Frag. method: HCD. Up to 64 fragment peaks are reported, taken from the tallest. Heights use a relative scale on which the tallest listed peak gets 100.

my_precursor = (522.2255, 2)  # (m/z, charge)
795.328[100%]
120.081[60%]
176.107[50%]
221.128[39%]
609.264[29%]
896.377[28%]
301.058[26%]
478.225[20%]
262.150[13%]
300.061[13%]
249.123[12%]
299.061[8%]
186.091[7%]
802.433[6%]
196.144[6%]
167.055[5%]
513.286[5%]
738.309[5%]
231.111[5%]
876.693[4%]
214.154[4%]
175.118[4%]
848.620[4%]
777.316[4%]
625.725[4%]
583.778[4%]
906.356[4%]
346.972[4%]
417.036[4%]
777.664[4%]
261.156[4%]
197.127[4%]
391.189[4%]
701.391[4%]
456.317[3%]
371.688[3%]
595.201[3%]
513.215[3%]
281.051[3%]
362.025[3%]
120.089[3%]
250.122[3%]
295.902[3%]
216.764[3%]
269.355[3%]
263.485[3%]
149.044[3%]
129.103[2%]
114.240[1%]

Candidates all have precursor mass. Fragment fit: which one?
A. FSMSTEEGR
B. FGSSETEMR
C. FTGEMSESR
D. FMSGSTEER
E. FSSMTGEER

Best fit: C
Totals of matched b and y ions: 2 for A, 3 for B, 9 for C, 2 for D and 2 for E.

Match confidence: 0.99
Peak assignments:
- imm(F), 120.081
- y1, 175.118
- a2, 221.128
- b2-H2O, 231.111
- b2, 249.123
- y2, 262.150
- y3, 391.189
- y4, 478.225
- p-H2O++, 513.215
- y5, 609.264
- y6, 738.309
- y7-H2O, 777.316
- y7, 795.328
- y8, 896.377